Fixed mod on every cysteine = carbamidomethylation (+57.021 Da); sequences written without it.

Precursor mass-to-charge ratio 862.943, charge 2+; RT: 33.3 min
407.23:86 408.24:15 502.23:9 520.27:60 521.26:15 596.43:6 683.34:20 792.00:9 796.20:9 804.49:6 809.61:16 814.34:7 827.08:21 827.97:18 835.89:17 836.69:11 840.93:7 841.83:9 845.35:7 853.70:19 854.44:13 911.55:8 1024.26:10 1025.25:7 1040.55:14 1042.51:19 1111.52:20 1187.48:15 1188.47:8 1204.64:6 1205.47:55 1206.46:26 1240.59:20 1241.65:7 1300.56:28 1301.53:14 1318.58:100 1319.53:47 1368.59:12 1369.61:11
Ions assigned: 407.23: y3, 520.27: y4, 683.34: y5, 911.55: y7, 1040.55: y8, 1111.52: y9, 1240.59: y10, 1368.59: y11, 792.00: y13^2, 814.34: b8, 1042.51: b10, 1205.47: b11, 1318.58: b12, 502.23: y4-H2O, 596.43: b6-H2O, 1187.48: b11-H2O, 1300.56: b12-H2O, 853.70: parent-H2O^2, 408.24: y3 isotope, 521.26: y4 isotope, 1206.46: b11 isotope, 1241.65: y10 isotope, 1301.53: b12-H2O isotope, 1319.53: b12 isotope, 1369.61: y11 isotope
Proposed peptide: AATLQEAEDLYLPYK
ID confidence: secure, 99%
Not ruled out: none close
Theoretical neutral mass: 1723.8669 Da
Cleavages seen: 9 of 14
Stretches of unproven order: T3-L4, D9-L10, P13-K15

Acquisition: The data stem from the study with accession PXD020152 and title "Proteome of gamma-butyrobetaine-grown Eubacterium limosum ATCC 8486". Organism: Eubacterium limosum. The sample: strain: ATCC 8486; genome: CP019962.1; material: cells; treatment: gamma-butyrobetaine as growth substrate; dose: 50 mM; medium: defined anaerobic low salt medium. Digest: trypsin. Source instrument: Orbitrap Fusion. Fragment masses are of low resolution, good to about 0.5 m/z.